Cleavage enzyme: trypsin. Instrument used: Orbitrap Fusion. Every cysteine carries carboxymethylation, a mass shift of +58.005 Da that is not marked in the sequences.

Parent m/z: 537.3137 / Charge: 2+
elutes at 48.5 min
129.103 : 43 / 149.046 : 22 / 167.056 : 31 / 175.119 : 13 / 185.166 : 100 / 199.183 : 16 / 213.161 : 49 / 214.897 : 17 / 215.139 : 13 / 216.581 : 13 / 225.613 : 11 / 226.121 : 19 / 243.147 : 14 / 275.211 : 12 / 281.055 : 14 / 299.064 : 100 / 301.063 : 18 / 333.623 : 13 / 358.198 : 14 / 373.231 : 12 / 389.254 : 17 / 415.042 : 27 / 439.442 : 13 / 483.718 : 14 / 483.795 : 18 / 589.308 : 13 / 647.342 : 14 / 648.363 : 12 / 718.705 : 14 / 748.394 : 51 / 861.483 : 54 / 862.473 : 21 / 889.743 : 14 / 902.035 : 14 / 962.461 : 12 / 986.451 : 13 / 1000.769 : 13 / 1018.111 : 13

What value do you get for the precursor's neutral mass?
1072.613 Da, i.e. (m/z − 1.00728) × 2.

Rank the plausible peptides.
VLLTEENKK (99%)

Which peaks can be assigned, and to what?
129.10: y1-H2O
185.17: a2
213.16: b2
275.21: y2
389.25: y3
647.34: y5
748.39: y6
861.48: y7

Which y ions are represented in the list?
y2, y3, y5, y6 and y7.

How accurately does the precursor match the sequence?
The computed m/z is 537.3137; the error is therefore 0.0 ppm.